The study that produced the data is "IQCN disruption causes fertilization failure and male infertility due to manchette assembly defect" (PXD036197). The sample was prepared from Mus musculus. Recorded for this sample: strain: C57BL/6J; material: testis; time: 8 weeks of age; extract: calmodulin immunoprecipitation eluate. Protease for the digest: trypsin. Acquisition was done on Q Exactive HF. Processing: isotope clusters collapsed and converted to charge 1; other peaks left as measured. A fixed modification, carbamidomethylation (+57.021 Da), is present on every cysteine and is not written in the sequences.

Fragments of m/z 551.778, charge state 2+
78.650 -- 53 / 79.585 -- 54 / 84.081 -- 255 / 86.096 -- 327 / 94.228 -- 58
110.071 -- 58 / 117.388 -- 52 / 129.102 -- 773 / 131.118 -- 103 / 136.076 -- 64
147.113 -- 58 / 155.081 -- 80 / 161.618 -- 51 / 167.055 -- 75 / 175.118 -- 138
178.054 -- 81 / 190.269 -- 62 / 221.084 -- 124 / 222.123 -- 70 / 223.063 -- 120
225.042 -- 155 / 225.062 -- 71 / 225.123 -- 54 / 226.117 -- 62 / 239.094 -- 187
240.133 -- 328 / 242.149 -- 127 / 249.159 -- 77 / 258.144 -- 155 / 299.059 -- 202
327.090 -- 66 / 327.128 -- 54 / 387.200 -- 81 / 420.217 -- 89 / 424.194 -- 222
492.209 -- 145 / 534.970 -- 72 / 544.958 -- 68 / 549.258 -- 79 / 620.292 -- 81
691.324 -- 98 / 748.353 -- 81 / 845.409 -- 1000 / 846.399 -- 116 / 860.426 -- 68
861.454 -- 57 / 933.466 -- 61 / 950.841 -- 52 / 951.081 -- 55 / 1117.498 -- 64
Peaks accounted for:
m/z 84.081: imm(K-NH3)
m/z 175.118: y1+
m/z 226.117: int PGA
m/z 240.133: b2-H2O+
m/z 258.144: b2+
m/z 420.217: y4+
m/z 549.258: y5+
m/z 620.292: y6+
m/z 691.324: y7+
m/z 748.353: y8+
m/z 845.409: y9+
Proposed sequence: KEPGAAESASR
Confidence: 99%
Competing matches: nothing close
Calculated mass: 1101.5415 Da
Share of listed intensity explained: 35%
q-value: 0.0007
Precursor neutral mass: 1101.541 Da
Order taken from the database: K1-E2, S8-S10